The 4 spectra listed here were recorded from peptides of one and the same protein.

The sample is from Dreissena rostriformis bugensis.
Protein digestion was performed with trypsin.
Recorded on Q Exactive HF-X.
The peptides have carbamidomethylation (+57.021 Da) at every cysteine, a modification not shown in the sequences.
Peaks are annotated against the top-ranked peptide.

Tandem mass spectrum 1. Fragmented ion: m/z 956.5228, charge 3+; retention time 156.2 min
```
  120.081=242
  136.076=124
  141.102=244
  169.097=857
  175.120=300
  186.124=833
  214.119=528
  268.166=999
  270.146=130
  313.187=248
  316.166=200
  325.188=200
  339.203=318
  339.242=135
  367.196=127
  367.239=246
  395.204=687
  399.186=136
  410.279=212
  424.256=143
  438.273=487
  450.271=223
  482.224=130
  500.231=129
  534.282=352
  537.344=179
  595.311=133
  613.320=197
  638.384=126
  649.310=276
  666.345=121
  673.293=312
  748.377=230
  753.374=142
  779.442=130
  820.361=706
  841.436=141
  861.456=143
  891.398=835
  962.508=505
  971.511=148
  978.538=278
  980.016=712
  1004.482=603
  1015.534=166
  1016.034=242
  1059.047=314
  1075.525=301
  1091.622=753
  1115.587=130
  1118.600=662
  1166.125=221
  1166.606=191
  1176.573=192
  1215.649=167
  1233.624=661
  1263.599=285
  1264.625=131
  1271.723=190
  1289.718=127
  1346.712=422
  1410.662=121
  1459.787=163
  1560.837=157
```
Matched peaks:
m/z 175.120: y1
m/z 534.282: y4
m/z 649.310: y5
m/z 748.377: y6
m/z 861.456: y7
m/z 962.508: y8
m/z 1118.600: y10
m/z 1233.624: y11
m/z 1346.712: y12
m/z 1459.787: y13
m/z 1560.837: y14
m/z 980.016: y18^2+
m/z 1015.534: y19^2+
m/z 1059.047: y20^2+
m/z 1115.587: y21^2+
m/z 1166.125: y22^2+
m/z 1215.649: y23^2+
m/z 268.166: b3
m/z 339.203: b4
m/z 438.273: b5
m/z 537.344: b6
m/z 638.384: b7
m/z 971.511: y18-17^2+
m/z 1289.718: b14-18
m/z 410.279: a5
m/z 141.102: PA-28 internal
m/z 169.097: PA internal
m/z 270.146: PAT internal
m/z 399.186: PATE internal
m/z 613.320: PATETL internal
m/z 1016.034: y19^2+ isotope
Assignment: GLPAVVTISAPATETLIDGVTLVDACKR (99%)
Probably mixed in: NVVSTAVLHGIPTPAFSTALAFYDGYR (3+), giving b2 214.119, b3 313.187, y3 395.204, y5 673.293, y6 820.361, y7 891.398, b10 978.538, y8 1004.482, y9 1075.525, b11 1091.622, y10 1176.573, y11 1263.599, y12 1410.662

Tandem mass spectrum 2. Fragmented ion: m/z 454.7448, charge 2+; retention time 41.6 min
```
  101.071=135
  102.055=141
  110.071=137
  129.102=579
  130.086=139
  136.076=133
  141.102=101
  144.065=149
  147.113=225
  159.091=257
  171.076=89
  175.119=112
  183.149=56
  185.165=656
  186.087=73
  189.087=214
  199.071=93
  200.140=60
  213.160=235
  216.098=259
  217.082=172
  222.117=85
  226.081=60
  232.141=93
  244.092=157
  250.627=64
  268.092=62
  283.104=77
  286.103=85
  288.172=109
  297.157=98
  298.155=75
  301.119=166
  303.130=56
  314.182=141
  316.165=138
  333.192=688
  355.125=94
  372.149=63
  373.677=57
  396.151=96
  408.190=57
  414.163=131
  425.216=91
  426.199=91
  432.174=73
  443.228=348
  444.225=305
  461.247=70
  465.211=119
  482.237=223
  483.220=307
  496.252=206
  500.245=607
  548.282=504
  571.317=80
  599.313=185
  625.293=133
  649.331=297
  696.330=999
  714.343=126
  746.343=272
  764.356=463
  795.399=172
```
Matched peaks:
m/z 175.119: y1
m/z 232.141: y2
m/z 496.252: y4
m/z 625.293: y5
m/z 696.330: y6
m/z 795.399: y7
m/z 213.160: b2
m/z 185.165: a2
m/z 102.055: immonium E
m/z 136.076: immonium Y
Assignment: IVAETYGR (99%)
Probably mixed in: KANEGVDTSQWK (3+), giving y1 147.113, b2 200.140, b3 314.182, y2 333.192, b4 443.228, y3 461.247, b5 500.245, y4 548.282, b6 599.313, y5 649.331, b7 714.343, y6 764.356

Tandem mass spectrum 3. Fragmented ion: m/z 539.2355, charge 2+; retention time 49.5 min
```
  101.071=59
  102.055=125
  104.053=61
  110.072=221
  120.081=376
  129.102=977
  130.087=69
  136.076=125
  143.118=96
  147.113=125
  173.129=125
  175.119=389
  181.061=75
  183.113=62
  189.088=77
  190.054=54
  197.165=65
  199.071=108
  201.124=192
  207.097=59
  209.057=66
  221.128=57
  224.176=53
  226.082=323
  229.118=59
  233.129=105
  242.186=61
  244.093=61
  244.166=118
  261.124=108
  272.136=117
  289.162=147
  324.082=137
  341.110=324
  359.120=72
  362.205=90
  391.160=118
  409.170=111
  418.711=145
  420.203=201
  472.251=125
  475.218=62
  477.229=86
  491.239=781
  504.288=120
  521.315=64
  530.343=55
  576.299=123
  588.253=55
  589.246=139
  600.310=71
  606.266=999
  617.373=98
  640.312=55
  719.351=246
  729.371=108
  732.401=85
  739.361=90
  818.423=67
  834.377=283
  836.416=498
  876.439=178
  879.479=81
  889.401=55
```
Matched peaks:
m/z 175.119: y1
m/z 289.162: y2
m/z 420.203: y3
m/z 491.239: y4
m/z 606.266: y5
m/z 719.351: y6
m/z 834.377: y7
m/z 244.093: b2
m/z 359.120: b3
m/z 272.136: y2-17
m/z 588.253: y5-18
m/z 589.246: y5-17
m/z 226.082: b2-18
m/z 341.110: b3-18
m/z 102.055: a1
m/z 201.124: DL-28 internal
m/z 229.118: DL internal
m/z 104.053: immonium M
Assignment: ENDLDAMNR (99%)
Probably mixed in: KIPYVDSAGK (2+), giving y1 147.113, b2 242.186, y4 362.205, y5 477.229, y6 576.299, y7 739.361, y8 836.416

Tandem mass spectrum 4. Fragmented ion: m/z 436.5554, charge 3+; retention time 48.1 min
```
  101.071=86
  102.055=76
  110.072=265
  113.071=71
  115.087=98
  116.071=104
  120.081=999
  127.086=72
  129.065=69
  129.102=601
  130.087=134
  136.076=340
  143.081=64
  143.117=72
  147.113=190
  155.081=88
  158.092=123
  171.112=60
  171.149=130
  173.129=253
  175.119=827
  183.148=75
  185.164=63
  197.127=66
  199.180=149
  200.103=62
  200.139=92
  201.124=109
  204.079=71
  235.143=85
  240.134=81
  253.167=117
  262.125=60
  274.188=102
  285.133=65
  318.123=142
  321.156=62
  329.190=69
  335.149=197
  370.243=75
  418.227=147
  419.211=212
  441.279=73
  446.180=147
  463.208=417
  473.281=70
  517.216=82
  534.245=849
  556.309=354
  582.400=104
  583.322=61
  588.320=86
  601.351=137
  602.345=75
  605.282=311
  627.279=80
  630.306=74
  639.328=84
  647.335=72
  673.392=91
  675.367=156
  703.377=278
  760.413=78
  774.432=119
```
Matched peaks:
m/z 175.119: y1
m/z 335.149: y2
m/z 463.208: y3
m/z 534.245: y4
m/z 605.282: y5
m/z 370.243: b3
m/z 441.279: b4
m/z 556.309: b5
m/z 703.377: b6
m/z 158.092: y1-17
m/z 318.123: y2-17
m/z 446.180: y3-17
m/z 517.216: y4-17
m/z 240.134: b2-17
m/z 120.081: b2-18^2+
m/z 115.087: AA-28 internal
m/z 143.081: AA internal
m/z 200.103: AQ internal
m/z 101.071: immonium Q
Assignment: KQIADFAAQCR (99%)

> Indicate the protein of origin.
Hcy-binding domain-containing protein (DPMN_160246, A0A9D4INK9, Dreissena polymorpha).

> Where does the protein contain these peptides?
ENDLDAMNR (83-91), GLPAVVTISAPATETLIDGVTLVDACKR (172-199), KQIADFAAQCR (275-285), IVAETYGR (305-312).

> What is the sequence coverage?
16% of the sequence (56 out of 352 residues).